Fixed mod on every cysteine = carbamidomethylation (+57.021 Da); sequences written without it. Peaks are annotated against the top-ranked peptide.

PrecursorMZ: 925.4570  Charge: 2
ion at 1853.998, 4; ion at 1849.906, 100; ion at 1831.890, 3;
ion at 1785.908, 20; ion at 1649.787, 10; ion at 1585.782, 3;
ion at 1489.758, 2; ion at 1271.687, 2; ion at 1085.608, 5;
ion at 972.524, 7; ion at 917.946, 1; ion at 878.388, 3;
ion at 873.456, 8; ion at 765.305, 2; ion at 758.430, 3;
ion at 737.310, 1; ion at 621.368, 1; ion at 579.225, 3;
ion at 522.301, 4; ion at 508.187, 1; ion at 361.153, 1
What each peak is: 522.30 (y4); 621.37 (y5); 758.43 (y6); 873.46 (y7); 972.52 (y8); 1085.61 (y9); 1271.69 (y10); 1489.76 (y12); 1649.79 (y13); 361.15 (b3); 508.19 (b4); 579.23 (b5); 765.31 (b6); 878.39 (b7); 1585.78 (y13-CH4SO); 737.31 (a6); 1849.91 (p)
Putative peptide: SLCM(ox)AWLVDHVYAIR, 99%
Chemical formula: C83H128N22O22S2 | Matched intensity: 85% | Cleavages seen: 10 of 14

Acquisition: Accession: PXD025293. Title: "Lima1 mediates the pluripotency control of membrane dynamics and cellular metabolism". The specimen is from Mus musculus. For digestion, trypsin was used. For these measurements the instrument was timsTOF Pro. Charge deconvolution was applied to those fragments whose charge was readable.